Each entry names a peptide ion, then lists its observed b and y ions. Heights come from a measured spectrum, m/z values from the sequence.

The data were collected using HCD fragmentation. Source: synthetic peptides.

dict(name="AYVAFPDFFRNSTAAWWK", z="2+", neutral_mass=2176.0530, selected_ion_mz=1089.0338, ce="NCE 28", mass=[333.192, 405.213, 334.176, 519.271, 235.108, 922.941, 813.397, 1625.786, 552.282, 886.931, 922.449, 590.309, 1658.796, 147.113, 829.902, 1844.875, 971.984, 661.346, 707.357, 1413.706, 1015.981, 1587.759, 794.383, 1053.515, 1119.569, 1266.638, 762.393, 764.361, 1328.642, 1528.733], relInt=[100, 69, 65, 45, 41, 41, 39, 31, 29, 22, 22, 20, 16, 14, 14, 14, 12, 10, 10, 10, 8, 8, 6, 6, 6, 6, 2, 2, 2, 2], ann=["y2", "b4", "b3", "y3", "b2", "b16^2+", "y13^2+", "y13", "b5", "y14^2+", "y15^2+", "y4", "b15", "y1", "b15^2+", "b16", "y16^2+", "y5", "y11^2+", "y11", "b17^2+", "b14", "b14^2+", "y17^2+", "y9", "y10", "y6", "b7", "b11", "y12"])

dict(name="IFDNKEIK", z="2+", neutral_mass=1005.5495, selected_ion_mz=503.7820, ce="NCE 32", mass=[746.404, 893.473, 447.240, 747.367, 260.197, 631.377, 147.113, 261.160, 389.239, 373.706, 517.334, 316.192, 860.451, 376.187, 618.325, 490.230], relInt=[100, 93, 54, 47, 26, 26, 18, 13, 9, 7, 6, 5, 5, 4, 4, 2], ann=["y6", "y7", "y7^2+", "b6", "y2", "y5", "y1", "b2", "y3", "y6^2+", "y4", "y5^2+", "b7", "b3", "b5", "b4"])

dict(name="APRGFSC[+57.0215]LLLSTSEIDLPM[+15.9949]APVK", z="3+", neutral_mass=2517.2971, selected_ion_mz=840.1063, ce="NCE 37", mass=[658.359, 889.435, 1002.519, 343.234, 776.351, 414.271, 886.470, 771.443, 1115.603, 445.221, 501.763, 388.679, 147.113, 999.554, 616.320, 1202.635, 246.181, 561.307, 1128.597, 558.305, 1215.629, 1519.757, 529.288, 1316.677, 1403.709, 1747.868, 169.097, 329.683, 601.821, 1303.683, 874.438], relInt=[100, 93, 84, 80, 50, 38, 31, 27, 23, 21, 16, 15, 14, 13, 8, 7, 6, 6, 6, 5, 5, 5, 4, 4, 4, 4, 3, 3, 3, 3, 2], ann=["y6", "b8", "b9", "y3", "b7", "y4", "y8", "y7", "b10", "b8^2+", "b9^2+", "b7^2+", "y1", "y9", "b6", "b11", "y2", "y5", "y10", "b10^2+", "y11", "b14", "b5", "y12", "y13", "b16", "b2", "y6^2+", "b11^2+", "b12", "b16^2+"])

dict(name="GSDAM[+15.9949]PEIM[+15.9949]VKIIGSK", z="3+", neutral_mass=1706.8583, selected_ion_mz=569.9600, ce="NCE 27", mass=[615.860, 689.378, 478.160, 724.896, 782.410, 260.088, 331.125, 502.812, 145.061, 291.166, 567.334, 1230.713, 147.113, 404.250, 517.334, 645.429, 891.533, 1004.617], relInt=[100, 19, 8, 7, 7, 6, 6, 4, 2, 2, 2, 2, 1, 1, 1, 1, 1, 1], ann=["y11^2+", "y12^2+", "b5", "y13^2+", "y14^2+", "b3", "b4", "y9^2+", "b2", "y3", "y10^2+", "y11", "y1", "y4", "y5", "y6", "y8", "y9"])

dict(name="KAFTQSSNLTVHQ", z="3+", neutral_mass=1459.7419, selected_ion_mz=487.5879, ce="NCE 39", mass=[284.135, 147.076, 484.251, 383.204, 448.255, 200.139, 347.208, 576.314, 597.336, 711.378, 864.421, 663.346, 589.314, 750.378, 798.410], relInt=[100, 95, 26, 20, 15, 14, 12, 9, 9, 7, 7, 4, 3, 3, 3], ann=["y2", "y1", "y4", "y3", "b4", "b2", "b3", "b5", "y5", "y6", "b8", "b6", "b11^2+", "b7", "y7"])

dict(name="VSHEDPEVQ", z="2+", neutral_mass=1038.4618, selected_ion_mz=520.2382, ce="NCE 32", mass=[147.076, 794.332, 568.236, 893.400, 246.145, 453.209, 324.167, 665.289, 397.669, 472.240, 333.148, 284.622], relInt=[100, 53, 42, 19, 16, 13, 8, 5, 3, 3, 2, 1], ann=["y1", "b7", "b5", "b8", "y2", "b4", "b3", "b6", "b7^2+", "y4", "b6^2+", "b5^2+"])

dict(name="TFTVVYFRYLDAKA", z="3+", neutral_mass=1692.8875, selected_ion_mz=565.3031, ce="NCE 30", mass=[723.393, 249.123, 289.187, 623.335, 218.150, 672.869, 573.801, 1146.594, 858.440, 1245.663, 350.171, 983.531, 404.214, 796.927, 507.774], relInt=[100, 76, 67, 54, 38, 34, 24, 19, 16, 16, 15, 12, 8, 7, 5], ann=["y12^2+", "b2", "y3", "y10^2+", "y2", "y11^2+", "y9^2+", "y9", "b7", "y10", "b3", "y8", "y4", "y13^2+", "b8^2+"])